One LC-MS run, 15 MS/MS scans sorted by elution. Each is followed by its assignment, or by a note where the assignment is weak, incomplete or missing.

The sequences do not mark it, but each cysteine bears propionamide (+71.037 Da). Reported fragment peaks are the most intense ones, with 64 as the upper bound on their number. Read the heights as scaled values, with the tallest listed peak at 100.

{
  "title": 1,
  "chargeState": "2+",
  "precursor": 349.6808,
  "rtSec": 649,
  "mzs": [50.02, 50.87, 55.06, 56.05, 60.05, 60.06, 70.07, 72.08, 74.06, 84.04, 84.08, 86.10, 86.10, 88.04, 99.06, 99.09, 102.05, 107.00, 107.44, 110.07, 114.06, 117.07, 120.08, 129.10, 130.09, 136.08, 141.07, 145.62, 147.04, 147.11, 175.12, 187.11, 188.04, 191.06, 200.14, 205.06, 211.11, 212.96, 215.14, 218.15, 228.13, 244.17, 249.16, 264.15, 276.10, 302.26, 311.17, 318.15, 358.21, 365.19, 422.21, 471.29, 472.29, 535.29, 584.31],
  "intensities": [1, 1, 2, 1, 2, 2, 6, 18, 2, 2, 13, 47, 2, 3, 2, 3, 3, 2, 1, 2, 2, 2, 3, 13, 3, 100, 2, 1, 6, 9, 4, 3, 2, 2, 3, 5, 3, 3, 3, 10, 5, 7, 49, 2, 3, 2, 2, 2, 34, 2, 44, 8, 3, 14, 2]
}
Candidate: not identified

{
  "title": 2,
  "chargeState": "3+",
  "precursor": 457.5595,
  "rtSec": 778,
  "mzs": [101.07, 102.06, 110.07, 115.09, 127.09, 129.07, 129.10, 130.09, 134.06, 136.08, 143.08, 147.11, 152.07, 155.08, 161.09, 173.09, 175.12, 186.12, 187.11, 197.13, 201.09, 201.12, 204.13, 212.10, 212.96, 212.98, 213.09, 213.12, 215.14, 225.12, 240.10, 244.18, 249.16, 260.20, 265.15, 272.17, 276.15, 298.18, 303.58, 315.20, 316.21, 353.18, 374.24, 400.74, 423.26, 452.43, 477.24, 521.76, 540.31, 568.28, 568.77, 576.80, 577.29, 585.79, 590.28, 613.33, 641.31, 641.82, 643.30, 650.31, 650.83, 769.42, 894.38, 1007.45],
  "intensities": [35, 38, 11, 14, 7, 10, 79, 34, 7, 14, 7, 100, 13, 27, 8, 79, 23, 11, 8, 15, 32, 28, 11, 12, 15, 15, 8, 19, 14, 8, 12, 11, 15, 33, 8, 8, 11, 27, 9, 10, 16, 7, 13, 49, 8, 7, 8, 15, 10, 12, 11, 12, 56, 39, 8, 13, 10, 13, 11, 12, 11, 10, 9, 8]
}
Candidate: AEQQGRPDDNLK
Conf.: 90%
Other contenders: -
Precursor mass error: -1.4 ppm
Matched peaks:
101.07  imm(Q)
102.06  imm(E)
129.10  y1-H2O
130.09  y1-NH3
147.11  y1
173.09  a2
201.09  b2
260.20  y2
374.24  y3
521.76  y9++
576.80  y10-H2O++
577.29  y10-NH3++
585.79  y10++
641.31  y11-H2O++
641.82  y11-NH3++
650.31  y11++

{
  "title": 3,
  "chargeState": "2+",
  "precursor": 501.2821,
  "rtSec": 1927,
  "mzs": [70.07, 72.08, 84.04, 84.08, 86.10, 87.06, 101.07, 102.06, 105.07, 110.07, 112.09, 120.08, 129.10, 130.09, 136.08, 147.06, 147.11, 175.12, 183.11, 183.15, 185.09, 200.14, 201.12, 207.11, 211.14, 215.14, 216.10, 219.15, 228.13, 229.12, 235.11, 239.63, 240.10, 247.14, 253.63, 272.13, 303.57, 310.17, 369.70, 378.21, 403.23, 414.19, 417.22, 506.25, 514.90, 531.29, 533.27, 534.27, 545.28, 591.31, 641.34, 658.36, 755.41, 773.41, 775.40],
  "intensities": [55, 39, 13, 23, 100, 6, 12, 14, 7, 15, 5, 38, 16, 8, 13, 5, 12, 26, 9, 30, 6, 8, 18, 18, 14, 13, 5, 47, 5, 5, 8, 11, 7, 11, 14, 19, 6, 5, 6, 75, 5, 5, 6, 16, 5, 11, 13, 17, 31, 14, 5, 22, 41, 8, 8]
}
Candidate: FVPLQNQR
Conf.: 75%
Other contenders: -
Matched peaks:
70.07  imm(P)
72.08  imm(V)
84.04  imm(Q-NH3)
86.10  imm(L/I)
87.06  imm(N)
101.07  imm(Q)
112.09  imm(R-NH3)
120.08  imm(F)
175.12  y1
183.15  int PL-CO
211.14  int PL
219.15  a2
247.14  b2
369.70  y6-NH3++
378.21  y6++
417.22  y3
545.28  y4
641.34  y5-NH3
658.36  y5
755.41  y6

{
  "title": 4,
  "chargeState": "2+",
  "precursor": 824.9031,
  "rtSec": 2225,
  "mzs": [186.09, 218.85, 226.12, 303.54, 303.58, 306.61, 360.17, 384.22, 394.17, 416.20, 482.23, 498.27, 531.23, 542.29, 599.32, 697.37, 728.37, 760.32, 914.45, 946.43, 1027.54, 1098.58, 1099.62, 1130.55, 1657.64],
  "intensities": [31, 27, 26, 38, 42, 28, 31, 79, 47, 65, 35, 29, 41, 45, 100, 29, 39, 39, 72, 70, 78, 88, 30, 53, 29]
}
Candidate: no peptide assigned

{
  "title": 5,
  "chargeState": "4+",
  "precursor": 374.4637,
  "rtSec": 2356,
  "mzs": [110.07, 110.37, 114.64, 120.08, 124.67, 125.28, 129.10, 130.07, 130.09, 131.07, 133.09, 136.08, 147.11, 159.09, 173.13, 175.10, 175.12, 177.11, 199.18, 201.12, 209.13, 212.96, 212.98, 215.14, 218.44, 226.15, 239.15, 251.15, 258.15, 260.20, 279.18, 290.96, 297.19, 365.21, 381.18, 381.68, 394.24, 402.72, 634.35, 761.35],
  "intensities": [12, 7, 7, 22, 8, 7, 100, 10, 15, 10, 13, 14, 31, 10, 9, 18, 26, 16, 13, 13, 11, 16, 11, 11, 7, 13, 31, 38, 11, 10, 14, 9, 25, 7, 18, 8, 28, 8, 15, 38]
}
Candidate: KPAPVLKPSDWEK
Conf.: 90%
Other contenders: -
Precursor mass error: +1.0 ppm
Matched peaks:
129.10  y1-H2O
130.09  y1-NH3
147.11  y1
159.09  imm(W)
209.13  b2-NH3
226.15  b2
258.15  y2-H2O
279.18  b3-H2O
297.19  b3
381.18  y6++
394.24  b4
761.35  y6

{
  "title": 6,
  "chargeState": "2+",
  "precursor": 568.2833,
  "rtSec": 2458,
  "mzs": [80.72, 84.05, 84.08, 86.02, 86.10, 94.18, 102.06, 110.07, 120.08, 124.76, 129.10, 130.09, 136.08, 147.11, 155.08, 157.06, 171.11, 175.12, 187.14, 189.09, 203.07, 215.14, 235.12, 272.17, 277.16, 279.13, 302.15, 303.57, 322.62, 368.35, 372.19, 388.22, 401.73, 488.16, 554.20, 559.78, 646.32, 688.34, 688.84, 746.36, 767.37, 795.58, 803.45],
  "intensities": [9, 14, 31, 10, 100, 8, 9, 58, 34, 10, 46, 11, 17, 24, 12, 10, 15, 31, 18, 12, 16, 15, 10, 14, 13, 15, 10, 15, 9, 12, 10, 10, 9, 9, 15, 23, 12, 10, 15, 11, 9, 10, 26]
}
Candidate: none found

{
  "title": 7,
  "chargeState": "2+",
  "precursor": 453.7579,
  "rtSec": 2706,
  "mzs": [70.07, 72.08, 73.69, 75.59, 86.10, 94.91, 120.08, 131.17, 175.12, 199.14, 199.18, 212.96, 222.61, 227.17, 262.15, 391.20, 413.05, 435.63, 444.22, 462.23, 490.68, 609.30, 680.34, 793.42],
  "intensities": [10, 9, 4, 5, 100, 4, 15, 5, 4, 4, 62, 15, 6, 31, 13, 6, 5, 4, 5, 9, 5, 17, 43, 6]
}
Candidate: LLAFAESR
Conf.: 98%
Other contenders: -
Precursor mass error: +4.6 ppm
Matched peaks:
86.10  imm(L/I)
120.08  imm(F)
175.12  y1
199.18  a2
222.61  y4-H2O++
227.17  b2
262.15  y2
391.20  y3
444.22  y4-H2O
462.23  y4
609.30  y5
680.34  y6
793.42  y7

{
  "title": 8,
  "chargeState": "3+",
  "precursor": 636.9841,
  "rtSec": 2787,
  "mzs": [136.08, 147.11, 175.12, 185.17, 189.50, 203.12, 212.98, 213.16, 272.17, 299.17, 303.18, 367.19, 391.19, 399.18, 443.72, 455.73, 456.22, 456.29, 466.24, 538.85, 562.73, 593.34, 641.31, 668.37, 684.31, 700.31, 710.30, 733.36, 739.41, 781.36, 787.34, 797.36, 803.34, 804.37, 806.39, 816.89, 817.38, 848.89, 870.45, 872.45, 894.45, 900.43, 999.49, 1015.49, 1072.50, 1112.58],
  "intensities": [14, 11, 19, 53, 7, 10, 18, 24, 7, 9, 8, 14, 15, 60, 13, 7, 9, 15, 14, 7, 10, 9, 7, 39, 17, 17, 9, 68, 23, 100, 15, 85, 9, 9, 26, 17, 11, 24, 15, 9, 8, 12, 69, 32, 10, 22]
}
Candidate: unassigned

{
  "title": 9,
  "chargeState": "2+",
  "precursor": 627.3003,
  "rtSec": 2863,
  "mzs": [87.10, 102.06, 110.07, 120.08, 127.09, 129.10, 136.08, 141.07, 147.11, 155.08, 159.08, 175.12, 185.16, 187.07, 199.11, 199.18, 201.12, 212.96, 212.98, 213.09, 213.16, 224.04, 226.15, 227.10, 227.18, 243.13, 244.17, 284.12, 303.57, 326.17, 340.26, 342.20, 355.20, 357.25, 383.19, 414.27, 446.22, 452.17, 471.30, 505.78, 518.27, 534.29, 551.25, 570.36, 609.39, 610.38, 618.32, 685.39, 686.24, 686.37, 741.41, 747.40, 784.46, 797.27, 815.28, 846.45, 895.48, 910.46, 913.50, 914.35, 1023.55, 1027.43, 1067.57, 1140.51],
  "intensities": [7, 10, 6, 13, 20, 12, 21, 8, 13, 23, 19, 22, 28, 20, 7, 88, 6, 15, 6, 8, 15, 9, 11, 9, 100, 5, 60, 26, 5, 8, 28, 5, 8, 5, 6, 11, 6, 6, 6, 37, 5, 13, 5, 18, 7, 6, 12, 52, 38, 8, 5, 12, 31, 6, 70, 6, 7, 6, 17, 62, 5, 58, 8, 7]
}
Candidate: IINDNATYCR
Conf.: 25%
Other contenders: -
Matched peaks:
136.08  imm(Y)
175.12  y1
199.18  a2
227.18  b2
1027.43  y8
1140.51  y9
Likely also present: GEGPEVDVNLPK [z=2] - y1 147.11, b2 187.07, y2 244.17, y3 357.25, y5 570.36, y6 685.39, y7 784.46, y8 913.50, y10 1067.57

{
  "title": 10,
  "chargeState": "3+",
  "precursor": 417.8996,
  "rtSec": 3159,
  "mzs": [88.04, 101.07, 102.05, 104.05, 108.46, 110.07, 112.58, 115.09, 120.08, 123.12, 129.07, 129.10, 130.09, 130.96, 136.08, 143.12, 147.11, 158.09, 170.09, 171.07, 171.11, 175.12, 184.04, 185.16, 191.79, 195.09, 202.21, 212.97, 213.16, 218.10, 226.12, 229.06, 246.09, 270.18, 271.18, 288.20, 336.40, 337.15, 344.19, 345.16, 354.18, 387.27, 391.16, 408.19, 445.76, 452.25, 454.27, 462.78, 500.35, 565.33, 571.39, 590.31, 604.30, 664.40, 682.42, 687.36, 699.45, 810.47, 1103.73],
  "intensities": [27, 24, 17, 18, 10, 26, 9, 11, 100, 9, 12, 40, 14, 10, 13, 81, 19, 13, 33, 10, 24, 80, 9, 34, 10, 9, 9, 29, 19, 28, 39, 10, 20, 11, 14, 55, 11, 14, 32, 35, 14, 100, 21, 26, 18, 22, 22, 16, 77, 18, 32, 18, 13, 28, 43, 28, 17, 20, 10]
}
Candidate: unknown

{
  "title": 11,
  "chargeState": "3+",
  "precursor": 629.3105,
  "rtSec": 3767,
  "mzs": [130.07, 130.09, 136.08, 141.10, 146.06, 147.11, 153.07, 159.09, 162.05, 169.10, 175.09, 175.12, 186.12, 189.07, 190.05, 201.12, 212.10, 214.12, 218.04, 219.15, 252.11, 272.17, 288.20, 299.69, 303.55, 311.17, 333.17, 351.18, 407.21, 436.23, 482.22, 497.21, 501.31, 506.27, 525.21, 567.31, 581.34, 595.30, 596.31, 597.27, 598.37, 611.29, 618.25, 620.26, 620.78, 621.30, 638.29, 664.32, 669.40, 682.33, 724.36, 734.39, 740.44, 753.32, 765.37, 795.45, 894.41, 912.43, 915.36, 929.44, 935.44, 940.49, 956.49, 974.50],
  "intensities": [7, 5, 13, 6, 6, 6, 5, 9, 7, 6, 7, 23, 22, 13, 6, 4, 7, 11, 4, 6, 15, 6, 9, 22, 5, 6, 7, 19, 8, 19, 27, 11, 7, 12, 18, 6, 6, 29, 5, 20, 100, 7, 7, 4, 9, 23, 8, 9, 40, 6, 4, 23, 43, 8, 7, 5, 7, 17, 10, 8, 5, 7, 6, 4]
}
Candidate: unassigned

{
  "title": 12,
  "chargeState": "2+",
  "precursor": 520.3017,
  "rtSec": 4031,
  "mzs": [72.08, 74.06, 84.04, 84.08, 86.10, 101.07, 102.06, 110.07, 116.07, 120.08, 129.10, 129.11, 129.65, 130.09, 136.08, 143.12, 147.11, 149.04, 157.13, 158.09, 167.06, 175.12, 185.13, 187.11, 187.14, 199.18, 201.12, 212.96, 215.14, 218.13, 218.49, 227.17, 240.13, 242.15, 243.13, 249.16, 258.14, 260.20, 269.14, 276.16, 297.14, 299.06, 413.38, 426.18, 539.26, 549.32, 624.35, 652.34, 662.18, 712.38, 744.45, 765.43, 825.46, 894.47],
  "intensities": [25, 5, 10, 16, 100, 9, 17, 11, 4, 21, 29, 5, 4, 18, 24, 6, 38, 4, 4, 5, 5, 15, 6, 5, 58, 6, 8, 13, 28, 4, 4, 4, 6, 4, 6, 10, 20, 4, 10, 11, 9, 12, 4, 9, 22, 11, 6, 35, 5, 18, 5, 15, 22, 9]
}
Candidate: TLLYNFIR
Conf.: 70%
Other contenders: -
Matched peaks:
74.06  a1
86.10  imm(L/I)
120.08  imm(F)
129.11  imm(R)
136.08  imm(Y)
158.09  y1-NH3
175.12  y1
187.14  a2
199.18  int LL-CO
215.14  b2
227.17  int LL
549.32  y4
712.38  y5
825.46  y6

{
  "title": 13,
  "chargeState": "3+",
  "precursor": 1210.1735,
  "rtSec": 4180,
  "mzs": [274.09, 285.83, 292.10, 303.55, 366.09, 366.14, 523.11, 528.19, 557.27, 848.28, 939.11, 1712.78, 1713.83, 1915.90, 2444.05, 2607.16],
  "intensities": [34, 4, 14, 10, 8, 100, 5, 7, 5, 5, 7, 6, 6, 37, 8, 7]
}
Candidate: unidentified

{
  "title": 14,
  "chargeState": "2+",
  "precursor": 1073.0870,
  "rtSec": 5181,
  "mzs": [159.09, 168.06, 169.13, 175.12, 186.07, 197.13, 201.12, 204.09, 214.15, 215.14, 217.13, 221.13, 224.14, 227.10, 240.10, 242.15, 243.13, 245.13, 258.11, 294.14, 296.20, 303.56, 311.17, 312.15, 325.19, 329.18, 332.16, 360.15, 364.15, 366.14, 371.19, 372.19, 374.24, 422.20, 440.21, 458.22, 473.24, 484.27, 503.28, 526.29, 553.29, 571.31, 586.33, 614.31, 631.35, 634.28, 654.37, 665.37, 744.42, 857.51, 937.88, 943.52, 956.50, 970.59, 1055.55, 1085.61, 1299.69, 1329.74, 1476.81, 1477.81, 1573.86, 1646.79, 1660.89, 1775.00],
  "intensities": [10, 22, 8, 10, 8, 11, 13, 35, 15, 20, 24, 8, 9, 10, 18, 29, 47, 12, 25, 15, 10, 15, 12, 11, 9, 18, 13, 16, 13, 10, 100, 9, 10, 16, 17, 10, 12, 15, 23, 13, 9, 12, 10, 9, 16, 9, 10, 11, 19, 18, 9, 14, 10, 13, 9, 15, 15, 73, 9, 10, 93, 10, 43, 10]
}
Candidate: IEQLSPFPFDLLLQEVQK selected as M+1
Conf.: 90%
Other contenders: -
Matched peaks:
201.12  int LS
214.15  int QL-CO
215.14  a2
217.13  int PF-CO
240.10  int EQ-H2O
242.15  int QL
243.13  b2
245.13  int PF
258.11  int EQ
311.17  int QLS-H2O
329.18  int QLS
332.16  int SPF
360.15  int PFD
371.19  b3
374.24  y3
458.22  int EQLS
473.24  int PFDL
484.27  b4
503.28  y4
553.29  b5-H2O
571.31  b5
586.33  int PFDLL
614.31  y5-NH3
631.35  y5
665.37  y11++
744.42  y6
857.51  y7
970.59  y8
1085.61  y9
1329.74  y11
1476.81  y12
1477.81  y12 M+1
1573.86  y13
1660.89  y14

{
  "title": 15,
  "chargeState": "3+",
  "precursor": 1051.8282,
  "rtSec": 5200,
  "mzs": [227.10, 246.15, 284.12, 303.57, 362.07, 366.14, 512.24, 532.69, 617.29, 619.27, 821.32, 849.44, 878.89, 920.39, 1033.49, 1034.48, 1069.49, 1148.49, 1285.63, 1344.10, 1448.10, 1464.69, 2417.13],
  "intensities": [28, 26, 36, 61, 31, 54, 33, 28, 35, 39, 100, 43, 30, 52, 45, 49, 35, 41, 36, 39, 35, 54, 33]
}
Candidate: none found

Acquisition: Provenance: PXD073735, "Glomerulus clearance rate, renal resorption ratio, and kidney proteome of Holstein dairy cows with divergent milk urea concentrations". The sample was taken from Bos taurus. Sample conditions: strain: German Holstein; material: kidney cortex and medulla; medium: total mixed ration, 15% crude protein. The proteins had been digested by trypsin. What were the spectra measured on? Q Exactive HF.